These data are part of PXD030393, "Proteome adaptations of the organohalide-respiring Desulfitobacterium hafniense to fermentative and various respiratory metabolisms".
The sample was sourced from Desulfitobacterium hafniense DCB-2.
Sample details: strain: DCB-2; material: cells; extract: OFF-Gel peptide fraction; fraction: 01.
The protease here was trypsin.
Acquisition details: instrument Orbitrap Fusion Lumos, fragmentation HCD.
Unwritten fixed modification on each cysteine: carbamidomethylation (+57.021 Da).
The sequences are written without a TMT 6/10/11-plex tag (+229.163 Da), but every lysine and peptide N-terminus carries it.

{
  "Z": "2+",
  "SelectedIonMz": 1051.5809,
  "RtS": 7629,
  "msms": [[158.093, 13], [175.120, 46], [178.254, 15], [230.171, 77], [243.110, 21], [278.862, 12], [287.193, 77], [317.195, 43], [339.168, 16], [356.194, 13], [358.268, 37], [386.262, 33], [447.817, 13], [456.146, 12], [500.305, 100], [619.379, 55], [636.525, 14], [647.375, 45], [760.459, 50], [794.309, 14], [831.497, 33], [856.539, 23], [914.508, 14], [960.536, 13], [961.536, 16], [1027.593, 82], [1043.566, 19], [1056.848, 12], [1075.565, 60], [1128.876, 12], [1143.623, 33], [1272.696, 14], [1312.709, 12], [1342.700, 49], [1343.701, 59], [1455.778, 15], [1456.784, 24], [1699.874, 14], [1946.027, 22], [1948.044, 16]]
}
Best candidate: GVNFIAEDINQLIEAAR
How sure: 99%
Modifications: only the fixed ones
Molecular formula: C90[13C]4H153N24[15N]O29
Calculated mass: 2101.1371 Da
Error: +4.8 ppm
Bond coverage: 11 of 16
Protein: AAA ATPase central domain protein (Dhaf_3309, B8G2H7)
Position in protein: 101-117
Organism: Desulfitobacterium hafniense
Precursor neutral mass: 2101.147 Da
Order not shown by the fragments: N10-E14
Labelled peaks: y1-NH3 at 158.093, y1 at 175.120, tag ion at 230.171, NQ internal at 243.110, b1 at 287.193, y3 at 317.195, INQ internal at 356.194, a2 at 358.268, b2 at 386.262, b3 at 500.305, a4 at 619.379, b4 at 647.375, b5 at 760.459, b6 at 831.497, y8 at 914.508, b7 at 960.536, b7 iso1 at 961.536, y9 at 1027.593, b8 at 1075.565, y12 at 1342.700, y12 iso1 at 1343.701, y13 at 1455.778, y13 iso1 at 1456.784, y15-NH3 at 1699.874